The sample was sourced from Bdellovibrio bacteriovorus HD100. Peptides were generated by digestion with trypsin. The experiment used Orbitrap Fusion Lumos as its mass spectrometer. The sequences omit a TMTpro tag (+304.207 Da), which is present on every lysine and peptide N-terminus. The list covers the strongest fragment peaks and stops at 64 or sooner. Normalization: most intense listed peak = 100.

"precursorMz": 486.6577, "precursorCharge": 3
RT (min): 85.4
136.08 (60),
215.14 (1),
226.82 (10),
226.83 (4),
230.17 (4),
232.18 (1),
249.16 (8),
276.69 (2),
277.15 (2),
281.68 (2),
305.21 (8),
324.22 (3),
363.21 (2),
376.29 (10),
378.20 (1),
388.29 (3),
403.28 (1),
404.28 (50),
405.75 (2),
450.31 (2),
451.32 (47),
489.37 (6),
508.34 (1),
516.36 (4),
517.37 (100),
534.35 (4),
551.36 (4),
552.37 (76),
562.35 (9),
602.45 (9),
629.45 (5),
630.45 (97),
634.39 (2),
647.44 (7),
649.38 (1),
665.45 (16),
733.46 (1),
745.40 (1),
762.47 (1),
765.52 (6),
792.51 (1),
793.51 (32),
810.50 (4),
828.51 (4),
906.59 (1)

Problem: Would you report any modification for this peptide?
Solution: No, none to report.

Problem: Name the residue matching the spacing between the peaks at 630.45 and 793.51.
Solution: The separation is 163.06, consistent with tyrosine (Y) at residue mass 163.06.

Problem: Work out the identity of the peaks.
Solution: Imm-Y = 136.08, int LT = 215.14, int IY-CO = 249.16, y(2)++ = 276.69, int IY = 277.15, cleaved tag = 305.21, y(3)-H2O++ = 324.22, a(1) = 376.29, int YLT = 378.20, b(1) = 404.28, y(4)-H2O++ = 405.75, y(1) = 451.32, a(2) = 489.37, b(2) = 517.37, y(2)-H2O = 534.35, y(2) = 552.37, a(3) = 602.45, b(3) = 630.45, y(3)-H2O = 647.44, y(3) = 665.45, a(4) = 765.52, b(4) = 793.51, y(4)-H2O = 810.50, y(4) = 828.51, b(5) = 906.59

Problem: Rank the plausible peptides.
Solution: VLIYLTK (0.99)

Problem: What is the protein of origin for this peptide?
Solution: Signal transduction protein (Bd1971, Q6MLN6), residues 34 to 40.